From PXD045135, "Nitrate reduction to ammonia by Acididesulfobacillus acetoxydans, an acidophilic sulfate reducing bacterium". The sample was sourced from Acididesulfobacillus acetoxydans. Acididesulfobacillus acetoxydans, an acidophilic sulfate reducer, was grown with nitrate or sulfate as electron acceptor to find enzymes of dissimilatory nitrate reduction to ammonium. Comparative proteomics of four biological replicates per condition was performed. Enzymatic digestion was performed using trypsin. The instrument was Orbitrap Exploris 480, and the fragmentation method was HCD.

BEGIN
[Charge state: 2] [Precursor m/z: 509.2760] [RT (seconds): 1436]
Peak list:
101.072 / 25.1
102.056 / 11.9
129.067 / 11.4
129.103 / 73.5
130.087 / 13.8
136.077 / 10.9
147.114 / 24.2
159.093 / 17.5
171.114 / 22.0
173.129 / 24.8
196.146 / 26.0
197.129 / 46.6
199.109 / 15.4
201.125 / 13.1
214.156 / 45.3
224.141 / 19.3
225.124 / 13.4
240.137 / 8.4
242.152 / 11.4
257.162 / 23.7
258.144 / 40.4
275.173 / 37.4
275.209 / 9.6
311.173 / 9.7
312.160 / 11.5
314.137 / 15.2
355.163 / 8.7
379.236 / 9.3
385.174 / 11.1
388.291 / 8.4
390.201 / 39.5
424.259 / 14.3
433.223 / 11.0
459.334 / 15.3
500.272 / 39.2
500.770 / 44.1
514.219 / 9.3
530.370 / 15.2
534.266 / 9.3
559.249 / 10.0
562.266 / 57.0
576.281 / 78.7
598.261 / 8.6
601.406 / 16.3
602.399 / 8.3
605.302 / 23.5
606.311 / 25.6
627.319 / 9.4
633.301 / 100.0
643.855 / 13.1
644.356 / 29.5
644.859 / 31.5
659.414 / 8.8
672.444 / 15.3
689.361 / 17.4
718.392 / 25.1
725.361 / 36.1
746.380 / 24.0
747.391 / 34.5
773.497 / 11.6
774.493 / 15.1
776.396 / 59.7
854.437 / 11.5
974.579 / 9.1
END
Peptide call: QLSLWDQK
Confidence: 0.99
Alternatives: none
Mods: none | Elemental formula: C46H72N12O14 | Monoisotopic mass: 1016.5291 Da | Cleavages seen: 6 of 7 | From protein: UPF0182 protein DEACI_2539 (DEACI_2539, A0A8S0W8K1) | Position in protein: 781-788 | Protein's organism: Acididesulfobacillus acetoxydans | Observed mass: 1016.537 Da | Order not shown by the fragments: Q1-L2
What each peak is: y4 (576.281), y1-H2O (129.103), y6 (776.396), a2 (214.156), precursor-H2O++ iso1 (500.770), y2-NH3 (258.144), y3 (390.201), precursor-H2O++ (500.272), y2 (275.173), b6-H2O (725.361), a1 (101.072), y1 (147.114), y2-H2O (257.162), b2-H2O (224.141), Imm-W (159.093), y5 (689.361), b4-H2O (424.259), y1-NH3 (130.087), b2-NH3 (225.124), b3-NH3 (312.160), b2 (242.152), y4-NH3 (559.249), b3-H2O (311.173)
Further peaks fit a co-eluting peptide: RFEEALPTDAETAAAALKK (4+), giving y2 (275.209), y3 (388.291), b3 (433.223), y4 (459.334), y5 (530.370), b4 (562.266), y6 (601.406), b5 (633.301), y7 (672.444), y8 (773.497)